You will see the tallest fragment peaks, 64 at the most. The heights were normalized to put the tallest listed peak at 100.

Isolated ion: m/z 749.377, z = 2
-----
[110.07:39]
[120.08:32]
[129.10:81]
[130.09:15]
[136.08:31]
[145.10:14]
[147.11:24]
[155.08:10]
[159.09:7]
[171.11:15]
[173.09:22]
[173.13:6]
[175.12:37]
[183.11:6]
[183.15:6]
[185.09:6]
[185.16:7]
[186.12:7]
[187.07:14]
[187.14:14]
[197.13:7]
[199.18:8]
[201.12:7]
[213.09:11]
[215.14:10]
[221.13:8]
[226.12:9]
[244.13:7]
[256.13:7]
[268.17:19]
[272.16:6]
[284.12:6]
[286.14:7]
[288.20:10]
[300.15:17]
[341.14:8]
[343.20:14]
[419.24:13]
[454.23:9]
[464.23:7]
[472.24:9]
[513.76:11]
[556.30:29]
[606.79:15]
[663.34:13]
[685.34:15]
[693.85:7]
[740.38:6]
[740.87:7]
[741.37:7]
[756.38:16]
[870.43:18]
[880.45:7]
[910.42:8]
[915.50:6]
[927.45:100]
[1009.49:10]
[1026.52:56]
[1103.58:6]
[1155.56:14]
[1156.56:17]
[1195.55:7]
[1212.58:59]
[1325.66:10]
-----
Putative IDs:
* ATIGEVGNAEHMLR - 0.99
Molecular formula: C62H104N20O21S | Theoretical neutral mass: 1496.7406 Da | Intensity explained: 68% | Cleavages seen: 12 of 13 | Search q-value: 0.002 | Precursor neutral mass: 1496.739 Da
Peak labels:
110.07,immonium H
145.10,a2
155.08,b2-H2O
171.11,internal IG
173.09,b2
175.12,y1
187.07,internal GE
187.14,internal TI-CO
197.13,internal TI-H2O
215.14,internal TI
268.17,b3-H2O
272.16,internal TIG
286.14,internal GEV
288.20,y2
300.15,internal IGE
343.20,b4
419.24,y3
454.23,b5-H2O
464.23,y8++
472.24,b5
513.76,y9++
556.30,y4
606.79,y11++
663.34,y12++
685.34,y5
740.87,parent-NH3++
741.37,parent-NH3++ isotope
756.38,y6
870.43,y7
910.42,y8-NH3
927.45,y8
1009.49,y9-NH3
1026.52,y9
1155.56,y10
1156.56,y10 isotope
1195.55,y11-NH3
1212.58,y11
1325.66,y12

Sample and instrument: Recorded for this sample: organism: marine metagenome; material: seawater viral concentrate; extract: exoproteins 10 kDa to 0.2 µm, TCA/acetone precipitated. Protease for the digest: trypsin. Fragment spectra were generated by HCD and measured on Q Exactive.